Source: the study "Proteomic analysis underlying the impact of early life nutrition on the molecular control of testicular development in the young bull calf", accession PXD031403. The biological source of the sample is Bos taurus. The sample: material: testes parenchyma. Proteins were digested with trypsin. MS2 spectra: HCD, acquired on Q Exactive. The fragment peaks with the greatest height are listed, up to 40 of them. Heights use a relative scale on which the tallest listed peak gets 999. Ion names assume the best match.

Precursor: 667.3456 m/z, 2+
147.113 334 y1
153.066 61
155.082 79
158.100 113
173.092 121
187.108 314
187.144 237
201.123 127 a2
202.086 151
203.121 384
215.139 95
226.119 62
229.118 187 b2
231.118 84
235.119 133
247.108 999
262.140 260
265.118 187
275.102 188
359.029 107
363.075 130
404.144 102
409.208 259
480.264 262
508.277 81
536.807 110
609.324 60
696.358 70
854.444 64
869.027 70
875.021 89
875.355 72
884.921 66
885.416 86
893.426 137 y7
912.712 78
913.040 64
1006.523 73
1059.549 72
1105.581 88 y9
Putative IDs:
- VEVLYEDEPLK, 90%
Monoisotopic mass: 1332.6813 Da
Precursor error: -3.5 ppm
Intensity explained: 14%
Protein's organism: Bos taurus
Precursor neutral mass: 1332.677 Da
Order not shown by the fragments: V1-E2, V3-L4, Y5-L10